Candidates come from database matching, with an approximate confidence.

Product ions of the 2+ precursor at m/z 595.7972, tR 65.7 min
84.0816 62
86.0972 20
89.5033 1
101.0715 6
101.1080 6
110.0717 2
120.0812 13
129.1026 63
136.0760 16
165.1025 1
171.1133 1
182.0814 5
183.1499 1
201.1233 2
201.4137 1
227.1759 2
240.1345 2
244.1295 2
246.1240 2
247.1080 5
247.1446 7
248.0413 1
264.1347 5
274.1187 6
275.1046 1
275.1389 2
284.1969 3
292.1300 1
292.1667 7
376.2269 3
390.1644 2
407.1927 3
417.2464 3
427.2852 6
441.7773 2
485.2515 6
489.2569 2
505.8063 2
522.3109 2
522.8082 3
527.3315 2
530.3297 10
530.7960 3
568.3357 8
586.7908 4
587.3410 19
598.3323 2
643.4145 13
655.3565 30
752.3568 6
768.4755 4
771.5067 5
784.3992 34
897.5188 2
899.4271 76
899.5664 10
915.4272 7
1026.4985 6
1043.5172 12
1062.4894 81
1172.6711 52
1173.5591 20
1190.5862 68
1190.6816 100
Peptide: KYDEGLYRF [secure]
Modified residues: none
Elemental formula: C56H79N13O16
Precursor error: +2.6 ppm
Share of listed intensity explained: 51%
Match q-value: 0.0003
Protein match: DNA cross-link repair 1A protein (DCLRE1A, Q6PJP8)
Residues: 370-378
Organism: Homo sapiens
Residues the ladder does not order: Y7-F9
Peak labels:
84.0816 62 Imm-K-NH3
86.0972 20 Imm-L/I
89.5033 1 n/a
101.0715 6 n/a
101.1080 6 a1
110.0717 2 n/a
120.0812 13 Imm-F
129.1026 63 n/a
136.0760 16 Imm-Y
165.1025 1 n/a
171.1133 1 n/a
182.0814 5 n/a
183.1499 1 n/a
201.1233 2 n/a
201.4137 1 n/a
227.1759 2 n/a
240.1345 2 n/a
244.1295 2 n/a
246.1240 2 n/a
247.1080 5 n/a
247.1446 7 n/a
248.0413 1 n/a
264.1347 5 n/a
274.1187 6 n/a
275.1046 1 n/a
275.1389 2 b2-NH3
284.1969 3 n/a
292.1300 1 n/a
292.1667 7 b2
376.2269 3 n/a
390.1644 2 b3-NH3
407.1927 3 b3
417.2464 3 n/a
427.2852 6 n/a
441.7773 2 n/a
485.2515 6 y3
489.2569 2 n/a
505.8063 2 n/a
522.3109 2 n/a
522.8082 3 n/a
527.3315 2 n/a
530.3297 10 n/a
530.7960 3 n/a
568.3357 8 n/a
586.7908 4 precursor-H2O++
587.3410 19 n/a
598.3323 2 y4
643.4145 13 n/a
655.3565 30 y5
752.3568 6 n/a
768.4755 4 n/a
771.5067 5 n/a
784.3992 34 y6
897.5188 2 n/a
899.4271 76 y7
899.5664 10 n/a
915.4272 7 n/a
1026.4985 6 n/a
1043.5172 12 n/a
1062.4894 81 y8
1172.6711 52 n/a
1173.5591 20 n/a
1190.5862 68 precursor
1190.6816 100 n/a

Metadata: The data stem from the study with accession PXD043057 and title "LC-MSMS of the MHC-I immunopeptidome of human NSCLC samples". The analysed material came from Homo sapiens. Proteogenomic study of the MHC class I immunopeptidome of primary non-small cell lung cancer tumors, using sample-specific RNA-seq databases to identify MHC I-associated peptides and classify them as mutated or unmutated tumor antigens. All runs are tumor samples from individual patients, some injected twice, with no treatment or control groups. Recorded for this sample: material: lung tumor tissue; clinical group: non-small cell lung carcinoma; extract: MHC class I immunoprecipitation (W6/32), eluted peptides. Protease digestion: not performed. Spectra from orbitrap.